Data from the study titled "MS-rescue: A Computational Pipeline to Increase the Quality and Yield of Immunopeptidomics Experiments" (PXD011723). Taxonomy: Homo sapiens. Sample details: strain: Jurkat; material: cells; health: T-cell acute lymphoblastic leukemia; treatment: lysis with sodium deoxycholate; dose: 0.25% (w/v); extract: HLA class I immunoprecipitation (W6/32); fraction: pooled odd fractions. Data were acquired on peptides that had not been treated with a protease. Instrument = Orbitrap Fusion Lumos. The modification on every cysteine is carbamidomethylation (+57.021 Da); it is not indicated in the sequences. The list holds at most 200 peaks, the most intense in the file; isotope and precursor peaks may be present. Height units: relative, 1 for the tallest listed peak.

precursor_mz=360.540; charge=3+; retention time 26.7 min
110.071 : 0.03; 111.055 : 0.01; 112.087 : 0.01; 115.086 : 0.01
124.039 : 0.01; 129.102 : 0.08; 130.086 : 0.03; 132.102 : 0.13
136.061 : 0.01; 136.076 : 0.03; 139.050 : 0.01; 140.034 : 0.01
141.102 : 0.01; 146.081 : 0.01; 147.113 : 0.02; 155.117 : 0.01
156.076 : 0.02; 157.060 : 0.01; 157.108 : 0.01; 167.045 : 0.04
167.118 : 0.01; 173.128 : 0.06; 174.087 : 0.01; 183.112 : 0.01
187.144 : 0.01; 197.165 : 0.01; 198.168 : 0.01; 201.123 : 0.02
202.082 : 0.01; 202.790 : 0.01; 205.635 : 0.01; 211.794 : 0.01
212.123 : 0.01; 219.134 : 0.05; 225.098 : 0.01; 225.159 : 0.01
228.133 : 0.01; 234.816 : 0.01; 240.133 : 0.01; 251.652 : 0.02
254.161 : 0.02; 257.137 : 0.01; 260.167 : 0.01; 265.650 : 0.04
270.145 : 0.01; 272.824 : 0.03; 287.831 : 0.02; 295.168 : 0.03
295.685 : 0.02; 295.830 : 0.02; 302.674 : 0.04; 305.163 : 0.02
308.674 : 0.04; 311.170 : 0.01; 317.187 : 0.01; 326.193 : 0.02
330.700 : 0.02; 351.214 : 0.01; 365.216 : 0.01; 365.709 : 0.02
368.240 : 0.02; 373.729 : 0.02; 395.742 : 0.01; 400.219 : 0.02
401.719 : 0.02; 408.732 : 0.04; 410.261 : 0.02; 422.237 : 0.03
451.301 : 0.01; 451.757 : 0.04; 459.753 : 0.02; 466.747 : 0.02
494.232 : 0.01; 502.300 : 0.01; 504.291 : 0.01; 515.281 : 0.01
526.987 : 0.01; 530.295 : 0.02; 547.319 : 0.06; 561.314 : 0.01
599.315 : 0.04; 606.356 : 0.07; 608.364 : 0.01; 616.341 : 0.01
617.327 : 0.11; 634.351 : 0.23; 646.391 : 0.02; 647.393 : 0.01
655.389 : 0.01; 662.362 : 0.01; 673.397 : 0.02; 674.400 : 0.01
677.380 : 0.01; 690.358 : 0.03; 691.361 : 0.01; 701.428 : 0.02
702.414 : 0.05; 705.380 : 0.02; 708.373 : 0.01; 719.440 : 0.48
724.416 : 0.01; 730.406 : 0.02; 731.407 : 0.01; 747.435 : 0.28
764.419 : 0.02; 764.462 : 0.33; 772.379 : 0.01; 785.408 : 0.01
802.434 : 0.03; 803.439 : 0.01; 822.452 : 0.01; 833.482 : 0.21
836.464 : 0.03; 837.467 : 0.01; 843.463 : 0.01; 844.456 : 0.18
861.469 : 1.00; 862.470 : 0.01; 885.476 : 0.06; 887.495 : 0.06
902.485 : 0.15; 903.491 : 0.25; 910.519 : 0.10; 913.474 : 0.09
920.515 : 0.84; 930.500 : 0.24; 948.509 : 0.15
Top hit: RPRHSLNSL
Confidence in the match: 0.99
Mods: none | Molecular formula: C45H78N18O13 | Matched intensity: 47% | Bond coverage: 7 of 8 | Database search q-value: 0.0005 | From protein: Lysine-specific demethylase 5B (KDM5B, Q9UGL1) | Position in protein: 982-990 | Neutral mass: 1078.598 Da
Ion assignments: 110.071 = imm(H), 112.087 = imm(R-17), 132.102 = y1, 174.087 = internal NS-28, 201.123 = y2-18, 202.082 = internal NS, 205.635 = b3^2, 219.134 = y2, 225.098 = internal HS, 228.133 = internal LN, 254.161 = b2, 265.650 = b4-17^2, 308.674 = b5-18^2, 365.216 = b6-18^2, 365.709 = b6-17^2, 410.261 = b3, 422.237 = b7-18^2, 515.281 = y5-18, 530.295 = b4-17, 547.319 = b4, 606.356 = a5, 616.341 = b5-18, 617.327 = b5-17, 634.351 = b5, 705.380 = internal PRHSLN, 719.440 = a6, 730.406 = b6-17, 731.407 = b6-17 M+1, 747.435 = b6, 843.463 = b7-18, 844.456 = b7-17, 920.515 = a8, 930.500 = b8-18, 948.509 = b8